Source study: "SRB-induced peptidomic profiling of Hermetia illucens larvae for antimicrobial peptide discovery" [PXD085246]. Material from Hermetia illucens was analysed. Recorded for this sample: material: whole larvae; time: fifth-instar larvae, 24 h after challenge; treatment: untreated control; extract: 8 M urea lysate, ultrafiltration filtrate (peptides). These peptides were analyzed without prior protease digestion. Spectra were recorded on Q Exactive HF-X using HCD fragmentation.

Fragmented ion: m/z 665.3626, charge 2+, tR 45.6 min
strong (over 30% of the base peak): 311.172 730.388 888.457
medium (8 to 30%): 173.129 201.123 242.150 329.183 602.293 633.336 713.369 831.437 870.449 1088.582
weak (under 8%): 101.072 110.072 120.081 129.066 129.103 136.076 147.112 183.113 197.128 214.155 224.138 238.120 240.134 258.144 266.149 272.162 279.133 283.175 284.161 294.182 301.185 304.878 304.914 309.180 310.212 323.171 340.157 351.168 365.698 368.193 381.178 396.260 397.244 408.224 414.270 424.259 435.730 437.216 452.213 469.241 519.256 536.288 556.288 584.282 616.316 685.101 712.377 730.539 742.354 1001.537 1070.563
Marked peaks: 147.112 -> y1 +K, 294.182 -> y2 +F, 408.224 -> y3 +N, 536.288 -> y4 +Q, 633.336 -> y5 +P, 730.388 -> y6 +P, 365.698 -> y6(2+), 831.437 -> y7 +T, 888.457 -> y8 +G, 1001.537 -> y9 +I, 1088.582 -> y10 +S, 129.066 -> b2 +GA, 242.150 -> b3 +I, 329.183 -> b4 +S, 129.103 -> y1-H2O, 519.256 -> y4-NH3, 713.369 -> y6-NH3, 870.449 -> y8-H2O, 435.730 -> y8-H2O(2+), 1070.563 -> y10-H2O, 224.138 -> b3-H2O, 311.172 -> b4-H2O, 424.259 -> b5-H2O, 101.072 -> a2, 214.155 -> a3, 301.185 -> a4, 173.129 -> int IS-CO, 183.113 -> int IS-H2O, 201.123 -> int IS, 240.134 -> int SIG-H2O, 258.144 -> int SIG, 272.162 -> int AIS, 323.171 -> int PPQ, 437.216 -> int PPQN, 584.282 -> int PPQNF, 120.081 -> F immonium
Best match: GAISIGTPPQNFK - confident, 99%
PTMs: none; Formula: C60H96N16O18; Monoisotopic mass: 1328.7089 Da; Mass error: +1.4 ppm; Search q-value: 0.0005; Species: Hermetia illucens; Observed mass: 1328.711 Da; Residues the ladder does not order: G1-A2